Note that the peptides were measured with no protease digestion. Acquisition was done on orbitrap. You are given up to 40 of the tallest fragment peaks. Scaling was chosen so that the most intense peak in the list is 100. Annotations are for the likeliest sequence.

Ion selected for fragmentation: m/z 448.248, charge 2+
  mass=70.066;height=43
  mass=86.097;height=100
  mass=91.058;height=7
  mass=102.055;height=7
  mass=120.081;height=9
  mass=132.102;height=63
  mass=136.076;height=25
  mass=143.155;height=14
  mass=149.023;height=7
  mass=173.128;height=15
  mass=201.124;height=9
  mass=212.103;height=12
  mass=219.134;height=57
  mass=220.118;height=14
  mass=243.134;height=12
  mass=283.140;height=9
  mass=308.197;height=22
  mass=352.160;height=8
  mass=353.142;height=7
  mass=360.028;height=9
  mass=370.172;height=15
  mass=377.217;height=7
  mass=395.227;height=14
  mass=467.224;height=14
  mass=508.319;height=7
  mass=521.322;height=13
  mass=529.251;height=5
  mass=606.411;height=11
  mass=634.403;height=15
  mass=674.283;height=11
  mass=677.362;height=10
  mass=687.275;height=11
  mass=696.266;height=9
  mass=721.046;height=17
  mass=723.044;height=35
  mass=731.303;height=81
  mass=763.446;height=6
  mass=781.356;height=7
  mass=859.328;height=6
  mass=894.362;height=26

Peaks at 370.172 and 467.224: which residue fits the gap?
The spacing comes out at 97.052. That corresponds to proline (P), residue mass 97.053.

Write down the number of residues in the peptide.
9 residues long.

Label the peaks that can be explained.
y1 132.102
y2 219.134
b2 212.103
b3 283.140
b4 370.172
b5 467.224
b7 677.362
y2-H2O 201.124
b4-H2O 352.160
b4-NH3 353.142
int(PPL) 308.197
int(SPPL) 395.227
imm. P 70.066
imm. L/I 86.097

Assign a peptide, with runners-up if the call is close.
#1 NPASPPLSL, probability 98%

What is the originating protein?
Aminoacyl tRNA synthase complex-interacting multifunctional protein 2 (AIMP2, Q13155), residues 127 to 135.

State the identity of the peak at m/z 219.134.
You are looking at y2 at m/z 219.134, which corresponds to the last 2 residues (SL), charge 1+.

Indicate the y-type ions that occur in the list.
y1 and y2.

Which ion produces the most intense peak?
At m/z 86.097 the ion is imm. L/I, which denotes the immonium ion of leucine or isoleucine.